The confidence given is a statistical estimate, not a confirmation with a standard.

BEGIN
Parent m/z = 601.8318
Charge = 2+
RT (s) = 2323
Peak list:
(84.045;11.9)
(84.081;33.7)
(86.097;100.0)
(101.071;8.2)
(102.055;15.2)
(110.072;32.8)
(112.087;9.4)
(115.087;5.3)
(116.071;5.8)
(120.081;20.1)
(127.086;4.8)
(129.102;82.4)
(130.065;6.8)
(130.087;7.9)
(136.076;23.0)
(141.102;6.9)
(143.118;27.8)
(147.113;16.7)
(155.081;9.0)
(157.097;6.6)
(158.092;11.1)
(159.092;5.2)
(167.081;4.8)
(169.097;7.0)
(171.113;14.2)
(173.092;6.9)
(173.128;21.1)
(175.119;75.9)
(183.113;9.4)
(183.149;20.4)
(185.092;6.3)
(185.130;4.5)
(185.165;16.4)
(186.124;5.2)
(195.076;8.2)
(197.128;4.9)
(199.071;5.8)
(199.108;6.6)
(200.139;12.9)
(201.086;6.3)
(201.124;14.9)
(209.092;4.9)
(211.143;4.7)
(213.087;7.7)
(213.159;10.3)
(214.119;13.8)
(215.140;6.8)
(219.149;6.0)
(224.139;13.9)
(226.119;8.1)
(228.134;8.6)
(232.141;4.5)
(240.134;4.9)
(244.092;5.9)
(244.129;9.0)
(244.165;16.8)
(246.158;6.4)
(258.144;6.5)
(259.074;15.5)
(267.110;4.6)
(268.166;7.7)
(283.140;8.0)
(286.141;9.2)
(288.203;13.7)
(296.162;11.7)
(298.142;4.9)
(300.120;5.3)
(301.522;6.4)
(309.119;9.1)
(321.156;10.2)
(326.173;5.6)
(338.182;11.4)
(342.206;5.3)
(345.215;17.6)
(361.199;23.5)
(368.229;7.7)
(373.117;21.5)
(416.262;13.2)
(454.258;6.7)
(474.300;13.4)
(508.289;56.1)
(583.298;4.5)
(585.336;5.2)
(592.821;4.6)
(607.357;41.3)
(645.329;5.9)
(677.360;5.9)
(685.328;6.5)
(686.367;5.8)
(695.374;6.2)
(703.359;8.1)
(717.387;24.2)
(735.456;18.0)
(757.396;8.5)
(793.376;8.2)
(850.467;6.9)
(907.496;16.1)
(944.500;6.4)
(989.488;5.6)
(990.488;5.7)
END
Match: (-17.03)-QALGDKVGIYR, 99%
Chemical formula: C54H87N15O16; Calculated mass: 1201.6455 Da; Precursor error: +2.9 ppm; Matched intensity: 37%; Bonds covered: 6 of 10; Protein match: Imidazoleglycerol-phosphate dehydratase (hisB, A0ABY6I6X1); Position in protein: 82-92; Precursor neutral mass: 1201.649 Da
Marked peaks: a_1+ = 84.05, imm. K-NH3 = 84.08, imm. L/I = 86.10, imm. Q = 101.07, imm. R-NH3 = 112.09, imm. Y = 136.08, a_2+ = 155.08, y_1-NH3+ = 158.09, y_1+ = 175.12, a_3+ = 268.17, internal LGD = 286.14, b_3+ = 296.16, y_2-NH3+ = 321.16, y_2+ = 338.18, y_6++ = 368.23, y_8++ = 454.26, y_4+ = 508.29, parent-H2O++ = 592.82, y_5+ = 607.36, b_7-H2O+ = 677.36, b_7+ = 695.37, y_6+ = 735.46, y_8+ = 907.50

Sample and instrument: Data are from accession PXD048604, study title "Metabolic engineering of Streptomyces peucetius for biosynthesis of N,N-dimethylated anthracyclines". The sample derives from Streptomyces peucetius subsp. caesius. The industrial Streptomyces peucetius strain G001 was engineered with aclarubicin and rhodomycin pathway genes and a dnrS deletion to produce N,N-dimethylated anthracyclines. Label-free quantitative proteomics of the engineered strain MAG304, grown in E1 medium and harvested after 2, 3 or 4 days, was used to check whether the P450 DoxA is abundant enough. Peptides were produced with trypsin as the protease. MS instrument: Q Exactive HF | fragmentation: HCD.